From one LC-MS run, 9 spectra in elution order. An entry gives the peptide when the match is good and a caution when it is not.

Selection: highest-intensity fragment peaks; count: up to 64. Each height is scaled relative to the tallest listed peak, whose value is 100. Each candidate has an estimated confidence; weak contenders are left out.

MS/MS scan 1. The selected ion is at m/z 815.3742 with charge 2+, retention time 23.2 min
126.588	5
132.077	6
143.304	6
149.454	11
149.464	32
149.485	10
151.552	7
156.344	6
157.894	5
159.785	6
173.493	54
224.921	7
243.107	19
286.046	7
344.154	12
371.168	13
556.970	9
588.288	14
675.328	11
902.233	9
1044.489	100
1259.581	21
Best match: NQQSQPSGQSPQGMR (0.90)
Calculated monoisotopic mass: 1628.7325 Da | Precursor error: +0.8 ppm | Matched intensity: 51% | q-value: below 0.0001 | From protein: Histone acetyltransferase p300 (Ep300, B2RWS6) | Species: Mus musculus | Precursor neutral mass: 1628.734 Da | Order not fixed by the main ion series: N1-Q2, S4-Q5, P6-Q9, P11-R15
Fragment assignments: y10 = 1044.489, y12 = 1259.581, b2 = 243.107, y5 = 588.288, b3 = 371.168, internal-QQS = 344.154, y6 = 675.328

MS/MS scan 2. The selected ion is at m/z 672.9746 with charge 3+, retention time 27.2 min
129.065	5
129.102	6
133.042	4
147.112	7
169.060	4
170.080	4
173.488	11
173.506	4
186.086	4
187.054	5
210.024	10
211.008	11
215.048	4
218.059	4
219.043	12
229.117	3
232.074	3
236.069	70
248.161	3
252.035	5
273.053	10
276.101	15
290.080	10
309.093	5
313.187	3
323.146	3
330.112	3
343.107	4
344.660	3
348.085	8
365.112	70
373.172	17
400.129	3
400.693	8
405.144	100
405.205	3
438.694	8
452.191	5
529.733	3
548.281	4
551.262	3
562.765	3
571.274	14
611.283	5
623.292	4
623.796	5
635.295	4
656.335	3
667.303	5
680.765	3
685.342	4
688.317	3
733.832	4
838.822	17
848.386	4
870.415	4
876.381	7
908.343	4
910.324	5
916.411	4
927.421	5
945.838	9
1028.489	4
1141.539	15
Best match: GQHEVHGMP[Oxidation]SANAHNTWK (0.98)
Calculated monoisotopic mass: 2015.9020 Da | Precursor error: -0.0 ppm | Matched intensity: 24% | From protein: Stromal cell-derived factor 2-like protein 1 (Sdf2l1, Q9ESP1) | Species: Mus musculus | Precursor neutral mass: 2015.902 Da | Order not fixed by the main ion series: G1-Q2, S10-A11, N12-A13, N15-W17
Fragment assignments: b7(2+) = 373.172, y10 = 1141.539, y10(2+) = 571.274, b8(2+) = 438.694, b8 = 876.381, y1 = 147.112, y1-H2O = 129.102, y16(3+) = 611.283, b4 = 452.191, parent-NH3(3+) = 667.303, a8 = 848.386, y13(2+) = 733.832, y7 = 870.415, y4 = 548.281, y5 = 685.342, b2 = 186.086, y9 = 1028.489, b2-NH3 = 169.060, y16(2+) = 916.411, b5 = 551.262, b6 = 688.317, b3 = 323.146, y10-NH3(2+) = 562.765, b10-H2O(2+) = 529.733, b6(2+) = 344.660

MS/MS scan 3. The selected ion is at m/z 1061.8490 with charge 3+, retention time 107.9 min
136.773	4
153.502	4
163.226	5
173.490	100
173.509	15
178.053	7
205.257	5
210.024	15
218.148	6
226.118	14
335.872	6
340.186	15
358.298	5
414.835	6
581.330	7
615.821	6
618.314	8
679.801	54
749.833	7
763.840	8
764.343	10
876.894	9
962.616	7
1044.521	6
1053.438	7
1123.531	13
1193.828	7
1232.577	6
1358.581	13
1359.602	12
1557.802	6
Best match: QLPLEPGNPTGQISPQPAPPQEEC[Carbamidomethyl]PSSEAK (0.60); alternatively none of these (0.40)
Precursor neutral mass: 3182.525 Da
Fragment assignments: y12(2+) = 679.801, internal-PLE = 340.186, y12 = 1358.581, y14(2+) 13C = 764.343, y14(2+) = 763.840, y6 = 618.314, b5 = 581.330, y2 = 218.148

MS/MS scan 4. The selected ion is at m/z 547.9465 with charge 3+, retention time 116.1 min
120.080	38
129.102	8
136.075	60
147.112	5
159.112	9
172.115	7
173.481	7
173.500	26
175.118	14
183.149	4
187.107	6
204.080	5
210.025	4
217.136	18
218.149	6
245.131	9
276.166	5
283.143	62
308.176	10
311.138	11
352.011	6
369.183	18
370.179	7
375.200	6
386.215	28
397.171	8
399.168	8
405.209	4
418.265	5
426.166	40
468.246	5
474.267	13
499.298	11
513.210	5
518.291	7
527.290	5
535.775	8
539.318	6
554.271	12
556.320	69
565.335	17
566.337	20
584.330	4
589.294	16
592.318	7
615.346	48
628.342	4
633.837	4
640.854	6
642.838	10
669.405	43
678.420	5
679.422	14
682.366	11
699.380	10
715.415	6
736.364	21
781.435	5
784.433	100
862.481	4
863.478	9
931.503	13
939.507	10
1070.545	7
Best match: SVNPWDTQVPLETR (0.90)
Calculated monoisotopic mass: 1640.8158 Da | Precursor error: +1.1 ppm | Matched intensity: 17% | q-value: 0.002 | Precursor neutral mass: 1640.818 Da | Order not fixed by the main ion series: S1-V2, N3-V9
Fragment assignments: b3-H2O = 283.143, y5 = 615.346, y1 = 175.118, y5(2+) = 308.176, a2 = 159.112, y4 = 518.291, b2 = 187.107, y2 = 276.166, y3 = 405.209
Probable second peptide in the scan: YFDLGLPNR (2+, m/z 547.79): b2 = 311.138, y3 = 386.215, b3 = 426.166, y4 = 499.298, y5 = 556.320, y6 = 669.405, y7 = 784.433, y8 = 931.503

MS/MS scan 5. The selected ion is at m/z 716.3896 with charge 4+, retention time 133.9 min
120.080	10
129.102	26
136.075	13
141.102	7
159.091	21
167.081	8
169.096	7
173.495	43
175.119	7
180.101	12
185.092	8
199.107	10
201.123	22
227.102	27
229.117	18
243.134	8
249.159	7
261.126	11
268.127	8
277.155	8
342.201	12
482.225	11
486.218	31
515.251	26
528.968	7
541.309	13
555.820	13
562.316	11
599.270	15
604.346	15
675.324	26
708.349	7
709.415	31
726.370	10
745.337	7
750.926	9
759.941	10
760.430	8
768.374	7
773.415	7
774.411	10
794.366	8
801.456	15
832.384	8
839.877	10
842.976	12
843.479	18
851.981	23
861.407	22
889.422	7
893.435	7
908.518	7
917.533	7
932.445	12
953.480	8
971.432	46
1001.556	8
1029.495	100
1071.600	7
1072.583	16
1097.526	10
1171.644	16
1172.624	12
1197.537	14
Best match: YLKPILTHSGPPLTTTLPAWC[Carbamidomethyl]GPVSR (0.90)
Calculated monoisotopic mass: 2861.5262 Da | Precursor error: +1.1 ppm | Matched intensity: 41% | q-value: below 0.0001 | From protein: Sodium/hydrogen exchanger 9 (Slc9a9, Q8BZ00) | Species: Mus musculus | Precursor neutral mass: 2861.529 Da | Order not fixed by the main ion series: Y1-L2, K3-G10, P12-L13, T15-L17, C21-S25
Fragment assignments: y9 = 1029.495, b13(2+) = 709.415, y6 = 675.324, y9(2+) = 515.251, b16-H2O(2+) = 851.981, y7 = 861.407, imm(W) = 159.091, b15-H2O(2+) = 801.456, b11(2+) = 604.346, imm(Y) = 136.075, b10(2+) = 555.820, y22-NH3(2+) = 1172.624, y8 = 932.445, b14(2+) = 759.941, b14-H2O(2+) = 750.926, b2 = 277.155, internal-PA = 169.096, b17-H2O(2+) = 908.518, internal-PA-CO = 141.102, b17(2+) = 917.533, y1 = 175.119, a2 = 249.159

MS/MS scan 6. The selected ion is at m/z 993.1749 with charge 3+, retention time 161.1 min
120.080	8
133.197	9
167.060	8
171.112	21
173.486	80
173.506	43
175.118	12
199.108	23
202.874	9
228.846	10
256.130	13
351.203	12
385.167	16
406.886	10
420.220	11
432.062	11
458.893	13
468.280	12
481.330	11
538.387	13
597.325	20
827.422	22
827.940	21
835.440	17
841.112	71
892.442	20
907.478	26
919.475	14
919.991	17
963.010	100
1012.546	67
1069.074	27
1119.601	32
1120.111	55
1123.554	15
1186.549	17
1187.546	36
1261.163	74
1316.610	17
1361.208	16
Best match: EEPTPGETLVSAIPEEQALRDEVAQLR (0.90)
Calculated monoisotopic mass: 2976.5040 Da | Precursor error: -0.4 ppm | Matched intensity: 45% | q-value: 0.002 | From protein: Coiled-coil domain-containing protein 88B (Ccdc88b, Q4QRL3) | Species: Mus musculus | Precursor neutral mass: 2976.503 Da | Order not fixed by the main ion series: E1-T4, P5-E7, A12-I13, P14-L26
Fragment assignments: y17(2+) = 963.010, y23(2+) = 1261.163, y18(2+) = 1012.546, y20(2+) 13C = 1120.111, y20(2+) = 1119.601, y19(2+) = 1069.074, y14(2+) = 827.422, internal-PGETLV = 597.325, internal-TPGE = 385.167, b21-NH3(2+) = 1123.554, y16(2+) = 919.475, internal-TPG = 256.130, y1 = 175.118

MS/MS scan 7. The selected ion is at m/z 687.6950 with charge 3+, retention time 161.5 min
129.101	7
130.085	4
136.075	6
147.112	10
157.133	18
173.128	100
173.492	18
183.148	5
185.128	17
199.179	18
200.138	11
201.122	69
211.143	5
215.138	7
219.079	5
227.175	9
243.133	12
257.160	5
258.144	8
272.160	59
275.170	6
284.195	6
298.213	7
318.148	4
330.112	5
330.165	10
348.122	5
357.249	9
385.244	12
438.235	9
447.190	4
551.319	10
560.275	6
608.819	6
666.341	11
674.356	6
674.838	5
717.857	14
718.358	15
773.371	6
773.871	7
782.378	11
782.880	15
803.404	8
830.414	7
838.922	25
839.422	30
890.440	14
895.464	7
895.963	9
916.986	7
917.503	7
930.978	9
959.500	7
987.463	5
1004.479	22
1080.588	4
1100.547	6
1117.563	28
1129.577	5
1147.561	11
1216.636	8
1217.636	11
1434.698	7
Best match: SLAILESMVLNSHDLYQK (0.99)
Calculated monoisotopic mass: 2060.0612 Da | Precursor error: +0.9 ppm | Matched intensity: 87% | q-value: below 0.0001 | From protein: Engulfment and cell motility protein 1 (Elmo1, Q8BPU7) | Species: Mus musculus | Precursor neutral mass: 2060.063 Da | Order not fixed by the main ion series: S1-L2, S7-M8
Fragment assignments: a2 = 173.128, b2 = 201.122, b3 = 272.160, y14(2+) 13C = 839.422, y9 = 1117.563, y14(2+) = 838.922, y8 = 1004.479, internal-IL-CO = 199.179, internal-LA-CO = 157.133, internal-LA = 185.128, y13(2+) 13C = 782.880, y12(2+) 13C = 718.358, y12(2+) = 717.857, y7 = 890.440, b4 = 385.244, internal-LE = 243.133, y13(2+) = 782.378, y10 13C = 1217.636, y5 = 666.341, internal-LES = 330.165, y1 = 147.112, y4 = 551.319, y3 = 438.235, y16(2+) = 930.978, y15(2+) 13C = 895.963, a4 = 357.249, internal-IL = 227.175, y2-NH3 = 258.144, y10 = 1216.636, y6 = 803.404, y1-H2O = 129.101, y12 = 1434.698, y13-NH3(2+) = 773.871, internal-LAI = 298.213, y14-NH3(2+) = 830.414, internal-LE-CO = 215.138, y15(2+) = 895.464, y13-H2O(2+) = 773.371, imm(Y) = 136.075, y9-NH3 = 1100.547, y10(2+) = 608.819, y2 = 275.170, y8-NH3 = 987.463, internal-ESM = 348.122, internal-ESM-H2O = 330.112, internal-SM = 219.079, y2-H2O = 257.160, internal-ESMV = 447.190, internal-SMV = 318.148, y1-NH3 = 130.085

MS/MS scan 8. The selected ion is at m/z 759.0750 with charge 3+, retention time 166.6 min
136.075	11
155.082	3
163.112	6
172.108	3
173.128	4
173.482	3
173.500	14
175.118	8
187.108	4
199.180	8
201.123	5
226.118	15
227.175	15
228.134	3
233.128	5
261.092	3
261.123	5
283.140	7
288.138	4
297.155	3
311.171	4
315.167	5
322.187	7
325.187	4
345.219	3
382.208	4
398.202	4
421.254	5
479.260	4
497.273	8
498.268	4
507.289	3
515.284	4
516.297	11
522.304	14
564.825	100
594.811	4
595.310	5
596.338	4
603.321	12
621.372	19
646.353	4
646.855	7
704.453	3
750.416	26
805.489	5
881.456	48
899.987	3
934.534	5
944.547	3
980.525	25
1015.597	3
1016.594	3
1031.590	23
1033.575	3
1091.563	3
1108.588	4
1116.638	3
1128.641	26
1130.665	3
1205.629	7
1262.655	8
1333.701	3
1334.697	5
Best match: VSINTVNLTAGPQVMEVTVFR (0.99)
Calculated monoisotopic mass: 2274.2042 Da | Precursor error: -0.5 ppm | Matched intensity: 45% | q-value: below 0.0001 | From protein: Transmembrane glycoprotein NMB (Gpnmb, Q99P91) | Species: Mus musculus | Precursor neutral mass: 2274.203 Da | Order not fixed by the main ion series: V1-S2, I3-T5, V6-T9
Fragment assignments: y7 = 881.456, y6 = 750.416, y8 = 980.525, y5 = 621.372, internal-AGP = 226.118, y4 = 522.304, y10(2+) = 603.321, y1 = 175.118, y11 = 1262.655, b5-H2O = 497.273, y2 = 322.187, internal-GPQ = 283.140, y10 = 1205.629, y10-NH3(2+) 13C = 595.310, y12 13C = 1334.697, internal-SIN = 315.167, y3 = 421.254, internal-GPQV = 382.208, b2 = 187.108, y10-NH3(2+) = 594.811, b5 = 515.284, y9 = 1108.588, b6-H2O = 596.338, internal-PQV = 325.187, internal-SIN-H2O = 297.155, y9-NH3 = 1091.563, y12 = 1333.701
Probable second peptide in the scan: LLYPPETGLFLVR (2+, m/z 759.44): b2 = 227.175, y7 = 805.489, y8 = 934.534, y9 = 1031.590, y10 = 1128.641

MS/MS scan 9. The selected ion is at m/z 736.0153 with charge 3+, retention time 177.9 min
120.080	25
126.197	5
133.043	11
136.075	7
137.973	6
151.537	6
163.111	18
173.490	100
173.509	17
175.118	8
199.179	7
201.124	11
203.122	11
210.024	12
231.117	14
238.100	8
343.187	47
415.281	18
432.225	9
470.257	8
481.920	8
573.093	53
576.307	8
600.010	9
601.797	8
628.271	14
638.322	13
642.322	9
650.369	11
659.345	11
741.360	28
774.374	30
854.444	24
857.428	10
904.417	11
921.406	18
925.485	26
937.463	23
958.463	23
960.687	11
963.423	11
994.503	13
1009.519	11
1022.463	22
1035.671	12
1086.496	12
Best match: DIFHDLIAC[Carbamidomethyl]VTM[Oxidation]DNLQER (0.99)
Calculated monoisotopic mass: 2205.0194 Da | Precursor error: +2.1 ppm | Matched intensity: 35% | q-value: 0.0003 | From protein: SLIT-ROBO Rho GTPase-activating protein 2 (Srgap2, Q91Z67) | Species: Mus musculus | Precursor neutral mass: 2205.024 Da | Order not fixed by the main ion series: D1-D5, C9-V10, N14-L15, Q16-E17
Fragment assignments: y6 = 774.374, b6 = 741.360, b8 = 925.485, imm(F) = 120.080, b7 = 854.444, y8-CH4SO = 958.463, y8 = 1022.463, y7 = 921.406, b5 = 628.271, y5 = 659.345, imm(C(cam)) = 133.043, a2 = 201.124, y3 = 432.225, y5-NH3 = 642.322, y1 = 175.118

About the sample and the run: The biological source of the sample is Mus musculus. Cells lysed in 4% sodium deoxycholate, reduced with DTT, alkylated with iodoacetamide, trypsin digested overnight, SDC removed by TFA precipitation, desalted on Oasis HLB µElution plate; LC-MS/MS on Orbitrap Fusion Lumos. The protease here was trypsin. The instrument was Orbitrap Fusion Lumos, and the fragmentation method was HCD.